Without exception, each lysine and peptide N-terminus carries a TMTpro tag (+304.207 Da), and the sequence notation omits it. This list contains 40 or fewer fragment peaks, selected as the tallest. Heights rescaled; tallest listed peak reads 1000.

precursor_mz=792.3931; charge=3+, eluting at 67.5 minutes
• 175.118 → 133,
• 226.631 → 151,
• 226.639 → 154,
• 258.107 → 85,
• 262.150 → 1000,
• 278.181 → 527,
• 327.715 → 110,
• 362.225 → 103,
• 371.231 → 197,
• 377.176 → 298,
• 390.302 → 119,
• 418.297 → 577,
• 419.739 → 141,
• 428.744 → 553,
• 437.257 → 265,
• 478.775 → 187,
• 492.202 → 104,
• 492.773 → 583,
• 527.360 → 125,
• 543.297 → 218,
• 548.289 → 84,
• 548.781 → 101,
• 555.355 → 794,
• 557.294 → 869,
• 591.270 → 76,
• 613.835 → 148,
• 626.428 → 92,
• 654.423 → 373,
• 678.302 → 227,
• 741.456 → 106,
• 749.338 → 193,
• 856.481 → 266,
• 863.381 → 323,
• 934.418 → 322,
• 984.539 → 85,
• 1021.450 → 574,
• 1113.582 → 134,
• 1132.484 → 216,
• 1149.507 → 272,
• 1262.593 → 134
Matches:
1. IHVSDQELQSANASVDDSR [0.99]
Calculated monoisotopic mass: 2374.1685 Da
Precursor mass error: -4.7 ppm
Matched intensity: 91%
Bond coverage: 18 of 18
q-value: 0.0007
Matched peaks:
ion	m/z
y1	175.118
int(QE)	258.107
y2	262.150
b2++	278.181
b3++	327.715
b4-H2O++	362.225
b4++	371.231
y3	377.176
a1	390.302
b1	418.297
b5-H2O++	419.739
b5++	428.744
y4	492.202
b6++	492.773
a2	527.360
b7-H2O++	548.289
b7-NH3++	548.781
b2	555.355
b7++	557.294
y5	591.270
b8++	613.835
a3	626.428
b3	654.423
y6	678.302
b4	741.456
y7	749.338
b5	856.481
y8	863.381
y9	934.418
b6	984.539
y10	1021.450
b7	1113.582
y11-NH3	1132.484
y11	1149.507
y12	1262.593

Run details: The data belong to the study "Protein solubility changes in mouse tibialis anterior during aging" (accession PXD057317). The biological source of the sample is Mus musculus. The study examines age-related changes in protein solubility (the insoluble proteome) in mouse tibialis anterior muscle. Soluble and insoluble tissue fractions from mice of different ages were labelled with 18-plex TMT, pooled, and fractionated before LC-MS/MS. Recorded for this sample: material: tibialis anterior muscle; fraction: 42. Proteins were subjected to digestion with trypsin. Tandem mass spectra were obtained on Orbitrap Exploris 480 by means of HCD fragmentation.